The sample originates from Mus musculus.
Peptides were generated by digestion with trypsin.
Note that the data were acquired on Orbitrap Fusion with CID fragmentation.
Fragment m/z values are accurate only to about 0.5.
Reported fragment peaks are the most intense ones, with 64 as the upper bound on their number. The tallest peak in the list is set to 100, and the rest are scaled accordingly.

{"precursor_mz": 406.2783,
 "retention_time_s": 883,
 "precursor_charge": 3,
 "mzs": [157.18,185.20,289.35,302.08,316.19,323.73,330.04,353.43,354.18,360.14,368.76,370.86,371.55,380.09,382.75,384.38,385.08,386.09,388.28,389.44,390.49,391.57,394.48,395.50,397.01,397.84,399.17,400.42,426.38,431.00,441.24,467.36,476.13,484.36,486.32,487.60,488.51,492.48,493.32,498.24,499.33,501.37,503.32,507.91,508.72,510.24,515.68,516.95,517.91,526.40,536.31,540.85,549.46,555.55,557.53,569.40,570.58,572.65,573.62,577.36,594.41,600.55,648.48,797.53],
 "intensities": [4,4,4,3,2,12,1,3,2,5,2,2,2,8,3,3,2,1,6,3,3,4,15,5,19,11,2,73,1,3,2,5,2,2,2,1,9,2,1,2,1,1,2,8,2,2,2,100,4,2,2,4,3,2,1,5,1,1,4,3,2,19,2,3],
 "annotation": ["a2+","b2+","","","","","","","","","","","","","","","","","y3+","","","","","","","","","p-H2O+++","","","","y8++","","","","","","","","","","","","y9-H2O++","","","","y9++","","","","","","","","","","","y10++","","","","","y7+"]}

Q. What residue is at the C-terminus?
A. Lysine, written K.

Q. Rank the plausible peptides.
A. ALVK(+8.01)PQAIK(+8.01)PK(+8.01) - 98%

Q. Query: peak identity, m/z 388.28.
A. At m/z 388.28: y3+, corresponding to the last 3 residues (KPK), charge 1+.

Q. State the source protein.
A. Large ribosomal subunit protein eL29 (Rpl29, P47915), residues 74 to 84; number of other genes with the same peptide: 1.

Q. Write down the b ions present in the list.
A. b2.